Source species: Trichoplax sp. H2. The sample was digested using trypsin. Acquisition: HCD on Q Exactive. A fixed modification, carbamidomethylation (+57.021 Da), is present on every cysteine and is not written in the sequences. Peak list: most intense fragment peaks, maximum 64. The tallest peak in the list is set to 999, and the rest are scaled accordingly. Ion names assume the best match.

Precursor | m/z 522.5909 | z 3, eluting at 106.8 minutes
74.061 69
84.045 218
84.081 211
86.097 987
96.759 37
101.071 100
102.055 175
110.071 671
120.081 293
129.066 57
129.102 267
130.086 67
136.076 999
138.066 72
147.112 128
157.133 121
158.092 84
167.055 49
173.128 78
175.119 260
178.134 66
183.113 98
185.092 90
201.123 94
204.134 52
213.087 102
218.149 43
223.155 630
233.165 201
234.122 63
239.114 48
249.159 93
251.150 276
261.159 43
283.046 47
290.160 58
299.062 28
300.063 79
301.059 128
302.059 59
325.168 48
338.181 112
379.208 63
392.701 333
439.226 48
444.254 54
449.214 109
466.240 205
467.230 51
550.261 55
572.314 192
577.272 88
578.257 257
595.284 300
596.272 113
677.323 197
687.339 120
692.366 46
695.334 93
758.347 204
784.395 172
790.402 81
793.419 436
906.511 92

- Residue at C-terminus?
  It is arginine (R).

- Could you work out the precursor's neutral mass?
  1564.751 Da; that is (m/z − 1.00728) times 3.

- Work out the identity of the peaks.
  175.119 → y1 +R
338.181 → y2 +Y
466.240 → y3 +Q
595.284 → y4 +E
758.347 → y5 +Y
467.230 → b4
596.272 → b5 +E
695.334 → b6 +V
158.092 → y1-17
577.272 → y4-18
449.214 → b4-18
578.257 → b5-18
677.323 → b6-18
790.402 → b7-18
102.055 → a1
201.123 → a2
439.226 → a4
239.114 → TH internal
74.061 → immonium T
84.045 → immonium E-18
86.097 → immonium L/I
101.071 → immonium Q
110.071 → immonium H
136.076 → immonium Y

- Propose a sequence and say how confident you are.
  EVTHEVLYEQYR
Probability: 99%

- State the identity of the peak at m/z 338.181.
  m/z 338.181 represents y2, namely the last 2 residues (YR), charge 1+.

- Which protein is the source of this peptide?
  Septin (TRIADDRAFT_50746, B3S5G8, Trichoplax adhaerens), residues 291 to 302.

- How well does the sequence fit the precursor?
  The calculated m/z is 522.5913, so the error is -0.8 ppm.

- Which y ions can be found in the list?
  y1, y2, y3, y4 and y5.